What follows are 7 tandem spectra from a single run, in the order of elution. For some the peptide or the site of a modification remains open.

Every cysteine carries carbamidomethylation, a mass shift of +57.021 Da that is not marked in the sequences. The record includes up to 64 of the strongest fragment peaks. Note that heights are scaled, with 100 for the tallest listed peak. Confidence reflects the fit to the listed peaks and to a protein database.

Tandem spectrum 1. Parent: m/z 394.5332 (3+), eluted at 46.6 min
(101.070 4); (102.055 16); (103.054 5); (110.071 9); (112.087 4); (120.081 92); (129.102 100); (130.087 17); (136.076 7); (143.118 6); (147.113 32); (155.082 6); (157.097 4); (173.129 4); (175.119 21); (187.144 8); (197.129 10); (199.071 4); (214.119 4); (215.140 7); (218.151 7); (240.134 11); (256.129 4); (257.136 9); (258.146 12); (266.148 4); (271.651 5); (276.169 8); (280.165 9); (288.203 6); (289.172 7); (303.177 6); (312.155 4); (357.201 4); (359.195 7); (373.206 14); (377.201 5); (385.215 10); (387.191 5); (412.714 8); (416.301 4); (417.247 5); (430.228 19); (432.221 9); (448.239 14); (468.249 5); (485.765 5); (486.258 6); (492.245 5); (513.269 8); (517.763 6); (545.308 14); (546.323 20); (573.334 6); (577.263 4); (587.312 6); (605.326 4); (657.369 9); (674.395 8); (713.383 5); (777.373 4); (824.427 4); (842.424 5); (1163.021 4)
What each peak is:
ion	m/z
y1+	147.113
y2+	258.146
y3+	359.195
y4+	430.228
y5+	577.263
y7+	777.373
y9++	517.763
b2+	276.169
b4+	492.245
b5+	605.326
y1-H2O+	129.102
y1-NH3+	130.087
y2-H2O+	240.134
y5-CH4SO+	513.269
y7-CH4SO+	713.383
y8-CH4SO+	842.424
y9-CH4SO++	485.765
b5-H2O+	587.312
imm. E	102.055
imm. F	120.081
Candidate peptides:
1. FKESLM(+15.99)ATE(-18.01)K, 85%
2. none of these, 15%

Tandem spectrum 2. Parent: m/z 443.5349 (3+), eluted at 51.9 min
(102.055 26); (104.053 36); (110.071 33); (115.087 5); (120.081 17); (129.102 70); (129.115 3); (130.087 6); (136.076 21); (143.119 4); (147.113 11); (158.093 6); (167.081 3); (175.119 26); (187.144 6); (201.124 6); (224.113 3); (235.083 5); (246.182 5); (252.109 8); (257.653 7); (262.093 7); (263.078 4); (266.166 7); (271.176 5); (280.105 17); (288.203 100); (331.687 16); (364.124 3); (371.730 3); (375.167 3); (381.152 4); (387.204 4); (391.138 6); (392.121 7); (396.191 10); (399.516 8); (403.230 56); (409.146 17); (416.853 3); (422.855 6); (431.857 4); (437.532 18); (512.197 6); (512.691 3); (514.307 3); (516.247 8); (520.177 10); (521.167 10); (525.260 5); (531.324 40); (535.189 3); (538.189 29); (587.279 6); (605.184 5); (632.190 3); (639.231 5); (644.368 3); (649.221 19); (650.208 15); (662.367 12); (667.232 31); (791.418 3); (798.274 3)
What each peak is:
ion	m/z
y1+	175.119
y2+	288.203
y3+	403.230
y4+	531.324
y4++	266.166
y5+	662.367
y5++	331.687
y6+	791.418
y9+++	396.191
b2+	280.105
b3+	409.146
b4+	538.189
b5+	667.232
b6+	798.274
y1-NH3+	158.093
y2-NH3+	271.176
y4-NH3++	257.653
y6-H2O++	387.204
y8-H2O++	516.247
b2-H2O+	262.093
b2-NH3+	263.078
b3-H2O+	391.138
b3-NH3+	392.121
b4-H2O+	520.177
b4-NH3+	521.167
b5-H2O+	649.221
b5-NH3+	650.208
b8-H2O++	512.197
b8-NH3++	512.691
a2+	252.109
a3+	381.152
precursor-H2O+++	437.532
imm. E	102.055
imm. M	104.053
imm. H	110.071
imm. R	129.115
Candidate peptides:
1. (+27.99)-NHEEEMKDLR, 90%

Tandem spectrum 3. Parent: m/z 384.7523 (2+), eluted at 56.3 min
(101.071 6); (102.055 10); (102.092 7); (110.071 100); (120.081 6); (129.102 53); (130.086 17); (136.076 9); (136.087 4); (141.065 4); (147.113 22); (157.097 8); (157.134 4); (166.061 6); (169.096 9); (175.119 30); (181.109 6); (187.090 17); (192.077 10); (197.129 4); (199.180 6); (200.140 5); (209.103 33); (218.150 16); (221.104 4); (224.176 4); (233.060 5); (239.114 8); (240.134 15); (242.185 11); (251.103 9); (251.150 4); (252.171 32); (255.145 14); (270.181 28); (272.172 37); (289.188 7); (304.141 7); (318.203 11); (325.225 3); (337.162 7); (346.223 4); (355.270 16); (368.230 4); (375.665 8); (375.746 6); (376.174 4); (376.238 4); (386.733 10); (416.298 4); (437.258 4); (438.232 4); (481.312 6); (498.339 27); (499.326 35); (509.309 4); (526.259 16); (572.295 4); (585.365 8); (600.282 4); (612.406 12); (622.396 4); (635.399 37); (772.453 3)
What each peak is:
ion	m/z
y1+	147.113
y2+	218.150
y3+	289.188
y5+	499.326
y6+	612.406
b1+	157.097
b2+	270.181
b6+	622.396
y1-NH3+	130.086
y2-H2O+	200.140
y4-H2O+	368.230
b2-H2O+	252.171
a1+	129.102
a2+	242.185
a3+	355.270
precursor-H2O++	375.746
precursor-NH3++	376.238
internal-PAA	240.134
Candidate peptides:
1. (+27.99)-KLLPAAK, 60%
2. K(+27.99)LLPAAK, 30%
These differ only in where the modification sits.

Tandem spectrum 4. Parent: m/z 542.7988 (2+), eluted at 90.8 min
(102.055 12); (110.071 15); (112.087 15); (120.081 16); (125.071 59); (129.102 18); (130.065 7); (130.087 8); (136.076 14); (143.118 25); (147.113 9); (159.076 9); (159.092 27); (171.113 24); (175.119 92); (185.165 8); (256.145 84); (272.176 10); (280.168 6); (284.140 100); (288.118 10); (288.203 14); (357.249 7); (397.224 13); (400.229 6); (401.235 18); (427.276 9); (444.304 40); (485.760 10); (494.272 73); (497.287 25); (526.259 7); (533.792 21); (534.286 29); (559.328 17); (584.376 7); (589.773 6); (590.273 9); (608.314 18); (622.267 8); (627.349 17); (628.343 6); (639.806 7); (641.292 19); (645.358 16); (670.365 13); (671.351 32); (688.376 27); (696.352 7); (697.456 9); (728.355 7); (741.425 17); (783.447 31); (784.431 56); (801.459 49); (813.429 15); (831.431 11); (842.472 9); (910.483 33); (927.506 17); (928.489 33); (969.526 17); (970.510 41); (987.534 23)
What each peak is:
ion	m/z
y1+	175.119
y3+	444.304
y4+	559.328
y4++	280.168
y5+	688.376
y6+	801.459
y6++	401.235
y7+	987.534
y7++	494.272
b2+	284.140
b3+	397.224
b4+	526.259
b5+	641.292
b7+	910.483
y3-NH3+	427.276
y5-H2O+	670.365
y5-NH3+	671.351
y6-H2O+	783.447
y6-NH3+	784.431
y7-H2O+	969.526
y7-NH3+	970.510
y7-NH3++	485.760
a2+	256.145
precursor-H2O++	533.792
precursor-NH3++	534.286
imm. E	102.055
imm. R-NH3	112.087
imm. W	159.092
Candidate peptides:
1. PWIEDLRR, 99%

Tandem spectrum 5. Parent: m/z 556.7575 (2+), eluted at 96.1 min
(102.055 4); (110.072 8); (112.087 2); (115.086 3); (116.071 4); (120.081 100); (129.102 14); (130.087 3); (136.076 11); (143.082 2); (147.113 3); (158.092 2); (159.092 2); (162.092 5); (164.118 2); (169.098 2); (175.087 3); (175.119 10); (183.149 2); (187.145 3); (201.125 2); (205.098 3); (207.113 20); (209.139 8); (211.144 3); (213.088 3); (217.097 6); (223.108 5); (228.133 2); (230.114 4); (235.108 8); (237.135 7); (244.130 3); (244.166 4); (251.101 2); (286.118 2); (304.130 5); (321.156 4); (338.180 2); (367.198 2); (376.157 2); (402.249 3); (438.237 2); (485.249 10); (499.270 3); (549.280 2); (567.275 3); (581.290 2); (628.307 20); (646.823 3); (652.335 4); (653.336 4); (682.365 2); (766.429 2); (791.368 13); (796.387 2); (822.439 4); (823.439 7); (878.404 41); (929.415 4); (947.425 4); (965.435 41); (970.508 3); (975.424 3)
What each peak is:
ion	m/z
y1+	175.119
y2+	338.180
y3+	485.249
y4+	628.307
y5+	791.368
y6+	878.404
y7+	965.435
b2+	235.108
y1-NH3+	158.092
y2-NH3+	321.156
y7-H2O+	947.425
b2-H2O+	217.097
b3-H2O+	304.130
a2+	207.113
internal-SY-CO	223.108
internal-SY	251.101
imm. R-NH3	112.087
imm. F	120.081
imm. Y	136.076
Candidate peptides:
1. FSSYE(+14.02)FYR, 90%

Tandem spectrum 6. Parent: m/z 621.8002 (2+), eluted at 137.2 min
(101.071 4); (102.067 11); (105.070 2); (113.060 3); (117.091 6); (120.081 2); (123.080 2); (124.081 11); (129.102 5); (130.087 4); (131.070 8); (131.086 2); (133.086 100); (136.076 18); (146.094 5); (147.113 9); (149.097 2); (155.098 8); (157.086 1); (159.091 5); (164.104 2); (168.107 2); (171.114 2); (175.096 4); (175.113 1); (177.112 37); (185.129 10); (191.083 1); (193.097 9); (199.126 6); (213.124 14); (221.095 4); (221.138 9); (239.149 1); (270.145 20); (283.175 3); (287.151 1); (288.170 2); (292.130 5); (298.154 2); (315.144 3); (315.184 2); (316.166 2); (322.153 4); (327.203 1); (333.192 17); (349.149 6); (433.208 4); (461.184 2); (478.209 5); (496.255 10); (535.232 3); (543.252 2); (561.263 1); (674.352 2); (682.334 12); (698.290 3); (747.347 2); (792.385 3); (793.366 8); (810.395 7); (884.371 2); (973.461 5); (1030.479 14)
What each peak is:
ion	m/z
y1+	147.113
y2+	333.192
y3+	496.255
y4+	682.334
y5+	810.395
y6+	973.461
y7+	1030.479
b2+	213.124
b3+	270.145
b4+	433.208
b5+	561.263
b6+	747.347
y1-H2O+	129.102
y1-NH3+	130.087
y2-H2O+	315.184
y2-NH3+	316.166
y5-NH3+	793.366
b5-H2O+	543.252
a2+	185.129
internal-GYQ	349.149
internal-YQW	478.209
internal-GYQW	535.232
imm. Q	101.071
imm. Y	136.076
imm. W	159.091
Candidate peptides:
1. (+27.99)-AIGYQWYWK, 85%
2. none of these, 15%

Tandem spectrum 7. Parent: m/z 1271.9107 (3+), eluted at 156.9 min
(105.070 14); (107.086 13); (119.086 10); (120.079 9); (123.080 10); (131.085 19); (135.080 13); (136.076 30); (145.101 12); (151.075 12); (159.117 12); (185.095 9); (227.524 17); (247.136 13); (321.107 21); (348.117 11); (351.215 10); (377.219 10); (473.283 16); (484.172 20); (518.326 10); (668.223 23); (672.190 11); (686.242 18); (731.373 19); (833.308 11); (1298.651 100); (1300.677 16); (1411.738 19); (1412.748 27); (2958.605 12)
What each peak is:
ion	m/z
y4+	473.283
y6+	731.373
y11+	1298.651
y12+	1411.738
b2+	321.107
b3+	484.172
b5+	686.242
b6+	833.308
b5-H2O+	668.223
imm. F	120.079
imm. Y	136.076
y12+ 13C	1412.748
Candidate peptides:
1. (+27.99)-YEYSDFINDSGETVEFESYVIPDELLEEGQLR, 40%
2. none of these, 60%

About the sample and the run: organism=Saccharomyces cerevisiae. The study asks how assembly of respiratory complex IV and ATP synthase (complex V) is coordinated in yeast mitochondria, identifying the protein Mra1 as a brake on complex IV assembly. Mitochondria from wild-type and knockout yeast were analysed by complexome profiling (blue-native gel slices) and by differential label-free proteomics of triplicate mitochondrial preparations. Recorded for this sample: material: mitochondria. The peptides result from digestion with trypsin. Data acquired on Orbitrap Exploris 480.